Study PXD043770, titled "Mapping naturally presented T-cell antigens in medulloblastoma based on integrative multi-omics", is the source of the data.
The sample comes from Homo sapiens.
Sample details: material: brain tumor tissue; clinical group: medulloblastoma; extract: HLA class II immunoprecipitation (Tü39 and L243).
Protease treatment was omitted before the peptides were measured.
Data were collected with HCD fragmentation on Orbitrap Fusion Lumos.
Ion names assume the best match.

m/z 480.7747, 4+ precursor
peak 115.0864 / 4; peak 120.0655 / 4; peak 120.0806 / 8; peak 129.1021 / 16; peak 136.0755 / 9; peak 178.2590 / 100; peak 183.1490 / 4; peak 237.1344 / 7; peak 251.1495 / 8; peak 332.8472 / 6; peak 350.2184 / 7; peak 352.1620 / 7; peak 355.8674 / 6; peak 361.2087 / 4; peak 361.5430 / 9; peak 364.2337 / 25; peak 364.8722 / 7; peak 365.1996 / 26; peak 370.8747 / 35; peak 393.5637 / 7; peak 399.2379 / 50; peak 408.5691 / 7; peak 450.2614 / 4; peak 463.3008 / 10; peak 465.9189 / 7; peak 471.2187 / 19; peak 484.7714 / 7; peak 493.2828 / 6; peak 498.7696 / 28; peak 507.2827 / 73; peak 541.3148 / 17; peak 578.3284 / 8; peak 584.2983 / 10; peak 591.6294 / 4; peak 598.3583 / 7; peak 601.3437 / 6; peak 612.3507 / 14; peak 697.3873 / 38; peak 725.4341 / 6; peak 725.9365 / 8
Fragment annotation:
120.07	y1 +T
471.22	y4 +HVD
584.30	y5 +I
697.39	y6 +L
450.26	b8++
507.28	b9++ +N
370.87	b10+++ +P
612.35	b11++ +L
408.57	b11+++
725.43	b13++ +LI
498.77	b9-NH3++
129.10	a2
237.13	internal-HV
251.15	internal-IH
350.22	internal-IHV
352.16	internal-HVD
364.23	internal-LIH
463.30	internal-LIHV
725.94	b13++ isotope
ID: VGRSRKQSNPLLIHVDT (fairly confident)
Molecular formula: C82H142N28O25 | Precursor error: -0.2 ppm | Intensity explained: 52% | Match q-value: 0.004 | From protein: Prolyl endopeptidase (PREP, P48147) | Protein positions: 660-676 | Precursor neutral mass: 1919.070 Da | Stretches of unproven order: V1-S8, H14-D16